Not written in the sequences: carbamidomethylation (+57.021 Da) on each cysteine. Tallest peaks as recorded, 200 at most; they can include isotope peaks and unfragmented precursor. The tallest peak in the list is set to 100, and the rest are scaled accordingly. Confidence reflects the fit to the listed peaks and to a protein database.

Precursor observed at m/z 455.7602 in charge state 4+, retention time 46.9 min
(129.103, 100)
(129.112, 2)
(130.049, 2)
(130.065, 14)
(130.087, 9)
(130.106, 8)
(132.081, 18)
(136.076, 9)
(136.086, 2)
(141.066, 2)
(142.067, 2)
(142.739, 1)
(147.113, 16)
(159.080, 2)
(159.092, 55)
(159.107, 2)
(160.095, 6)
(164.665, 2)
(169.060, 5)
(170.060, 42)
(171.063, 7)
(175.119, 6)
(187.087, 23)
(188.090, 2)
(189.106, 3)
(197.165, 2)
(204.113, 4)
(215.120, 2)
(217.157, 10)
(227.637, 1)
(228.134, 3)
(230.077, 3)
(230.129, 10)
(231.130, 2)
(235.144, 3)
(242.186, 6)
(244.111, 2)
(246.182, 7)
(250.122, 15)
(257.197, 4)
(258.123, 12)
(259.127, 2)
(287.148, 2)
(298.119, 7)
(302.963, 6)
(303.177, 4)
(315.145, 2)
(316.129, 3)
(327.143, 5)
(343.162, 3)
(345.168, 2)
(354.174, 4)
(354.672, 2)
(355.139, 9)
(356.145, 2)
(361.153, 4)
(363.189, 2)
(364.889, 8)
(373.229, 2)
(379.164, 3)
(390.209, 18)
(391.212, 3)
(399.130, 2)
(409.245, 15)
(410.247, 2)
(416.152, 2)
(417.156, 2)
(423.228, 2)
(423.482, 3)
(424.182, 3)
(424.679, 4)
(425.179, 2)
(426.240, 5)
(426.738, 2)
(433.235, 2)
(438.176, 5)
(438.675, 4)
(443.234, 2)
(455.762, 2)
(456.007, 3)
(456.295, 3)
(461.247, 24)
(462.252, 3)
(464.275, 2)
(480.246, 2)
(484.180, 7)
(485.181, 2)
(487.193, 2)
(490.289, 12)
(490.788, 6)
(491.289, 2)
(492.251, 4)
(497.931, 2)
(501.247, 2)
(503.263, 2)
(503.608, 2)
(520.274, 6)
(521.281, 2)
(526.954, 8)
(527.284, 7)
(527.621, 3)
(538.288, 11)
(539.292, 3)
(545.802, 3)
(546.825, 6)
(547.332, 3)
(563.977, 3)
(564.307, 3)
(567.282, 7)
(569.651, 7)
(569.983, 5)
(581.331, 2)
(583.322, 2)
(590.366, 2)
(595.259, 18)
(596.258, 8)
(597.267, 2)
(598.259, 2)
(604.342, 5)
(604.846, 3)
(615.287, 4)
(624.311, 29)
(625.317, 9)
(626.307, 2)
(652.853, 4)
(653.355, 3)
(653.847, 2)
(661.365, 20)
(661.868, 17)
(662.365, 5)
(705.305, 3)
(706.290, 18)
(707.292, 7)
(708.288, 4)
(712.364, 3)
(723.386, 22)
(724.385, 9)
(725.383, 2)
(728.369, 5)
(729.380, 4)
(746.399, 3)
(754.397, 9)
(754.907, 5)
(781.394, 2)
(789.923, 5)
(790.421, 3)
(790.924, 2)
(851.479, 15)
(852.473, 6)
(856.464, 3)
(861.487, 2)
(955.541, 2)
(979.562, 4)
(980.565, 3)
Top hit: LKAWNDIKKVYASQR
Probability correct: 0.99
Mods: none; Molecular formula: C83H134N24O22; Precursor mass error: +0.7 ppm; Precursor neutral mass: 1819.012 Da
Assigned peaks: 136.076 Imm-Y | 159.092 Imm-W | 160.095 Imm-W+i | 175.119 y1 | 242.186 b2 | 303.177 y2 | 343.162 int(NDI) | 364.889 y9³⁺ | 390.209 y3 | 391.212 y3+i | 426.240 y7²⁺ | 426.738 y7²⁺+i | 443.234 y4-H2O | 455.762 precursor⁴⁺ | 461.247 y4 | 462.252 y4+i | 487.193 int(AWND) | 490.289 y8²⁺ | 490.788 y8²⁺+i | 491.289 y8²⁺+2i | 526.954 y13³⁺ | 527.284 y13³⁺+i | 527.621 y13³⁺+2i | 546.825 y9²⁺ | 547.332 y9²⁺+i | 569.651 y14³⁺ | 569.983 y14³⁺+i | 604.342 y10²⁺ | 604.846 y10²⁺+i | 624.311 y5 | 625.317 y5+i | 652.853 y11-NH3²⁺ | 653.355 y11-NH3²⁺+i | 661.365 y11²⁺ | 661.868 y11²⁺+i | 662.365 y11²⁺+2i | 723.386 y6 | 724.385 y6+i | 725.383 y6+2i | 728.369 b6 | 754.397 y12²⁺ | 789.923 y13²⁺ | 790.421 y13²⁺+i | 790.924 y13²⁺+2i | 851.479 y7 | 979.562 y8 | 980.565 y8+i

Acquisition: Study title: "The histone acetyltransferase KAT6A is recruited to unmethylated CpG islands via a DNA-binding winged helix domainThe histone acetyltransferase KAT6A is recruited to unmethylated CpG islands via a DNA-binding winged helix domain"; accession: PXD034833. Sample organism: Homo sapiens. Sample details: strain: HEK293; material: cells; extract: FLAG immunoprecipitation. The proteins had been digested by trypsin. The fragmentation method was HCD, and the measurements were made on Q Exactive HF.